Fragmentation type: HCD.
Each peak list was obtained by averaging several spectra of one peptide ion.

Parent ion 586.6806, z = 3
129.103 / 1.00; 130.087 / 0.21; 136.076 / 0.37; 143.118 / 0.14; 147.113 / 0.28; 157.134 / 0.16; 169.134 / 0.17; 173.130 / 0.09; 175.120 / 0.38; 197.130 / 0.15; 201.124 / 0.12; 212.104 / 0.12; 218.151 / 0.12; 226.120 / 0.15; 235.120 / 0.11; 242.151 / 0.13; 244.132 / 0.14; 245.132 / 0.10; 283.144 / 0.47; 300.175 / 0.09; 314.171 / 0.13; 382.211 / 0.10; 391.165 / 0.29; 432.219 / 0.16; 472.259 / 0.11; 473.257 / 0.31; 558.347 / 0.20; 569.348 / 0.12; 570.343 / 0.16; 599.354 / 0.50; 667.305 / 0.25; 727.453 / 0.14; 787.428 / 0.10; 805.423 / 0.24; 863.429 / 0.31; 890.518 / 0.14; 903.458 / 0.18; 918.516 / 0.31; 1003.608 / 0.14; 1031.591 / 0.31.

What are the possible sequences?
AIERTFSIIKPNAVAK (0.99)

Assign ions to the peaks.
147.11 → y_1
218.15 → y_2
599.35 → y_6
300.18 → y_6(2+)
727.45 → y_7
314.17 → b_3
805.42 → b_7
918.52 → b_8
1031.59 → b_9
129.10 → y_1-18
130.09 → y_1-17
201.12 → y_2-17
157.13 → a_2
890.52 → a_8
1003.61 → a_9
242.15 → internal-AVA
283.14 → internal-PNA
382.21 → internal-PNAV

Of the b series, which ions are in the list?
b3, b7, b8 and b9.

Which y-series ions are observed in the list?
y1, y2, y6 and y7.

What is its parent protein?
Nucleoside diphosphate kinase (ndk, P0A763), residues 2 to 17.

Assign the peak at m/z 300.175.
The ion at m/z 300.175 is y_6(2+), corresponding to the last 6 residues (PNAVAK), charge 2+.